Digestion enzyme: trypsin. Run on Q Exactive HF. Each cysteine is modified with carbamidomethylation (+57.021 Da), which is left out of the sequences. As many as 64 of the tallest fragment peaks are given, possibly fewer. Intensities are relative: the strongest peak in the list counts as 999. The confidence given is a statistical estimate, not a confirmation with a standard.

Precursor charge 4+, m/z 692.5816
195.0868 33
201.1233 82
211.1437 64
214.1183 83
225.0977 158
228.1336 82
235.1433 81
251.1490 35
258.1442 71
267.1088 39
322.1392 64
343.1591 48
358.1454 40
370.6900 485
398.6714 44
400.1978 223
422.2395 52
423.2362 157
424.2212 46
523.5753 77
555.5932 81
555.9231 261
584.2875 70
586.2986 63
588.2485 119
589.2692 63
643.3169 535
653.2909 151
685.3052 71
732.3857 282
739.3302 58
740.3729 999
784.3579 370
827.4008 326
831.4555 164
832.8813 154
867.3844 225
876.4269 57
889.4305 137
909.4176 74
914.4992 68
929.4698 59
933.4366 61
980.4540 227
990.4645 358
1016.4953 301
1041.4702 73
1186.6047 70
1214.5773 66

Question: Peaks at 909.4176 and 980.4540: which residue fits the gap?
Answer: The gap amounts to 71.0364; the matching residue is alanine (A) at residue mass 71.0371.

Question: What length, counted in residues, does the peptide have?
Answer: 24 residues.

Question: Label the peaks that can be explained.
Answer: [(211.14, "int(PI)"), (225.10, "int(HS)"), (235.14, "a2"), (267.11, "int(HE)"), (370.69, "y6++"), (398.67, "b7++"), (400.20, "b3"), (423.24, "y3"), (555.59, "b15+++"), (586.30, "y4"), (588.25, "int(PHSHE)"), (643.32, "y5"), (685.31, "int(PHSHEP)"), (739.33, "b6"), (740.37, "y6"), (784.36, "b14++"), (827.40, "y7"), (832.88, "b15++"), (889.43, "b16++"), (909.42, "b8"), (980.45, "b9"), (990.46, "y8"), (1214.58, "b11")]

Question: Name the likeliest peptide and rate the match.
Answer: VYHSHDGLAPHSHEPIYSPGYFTR - confident

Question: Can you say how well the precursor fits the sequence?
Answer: The calculated m/z comes out at 692.5808, for an error of +1.2 ppm.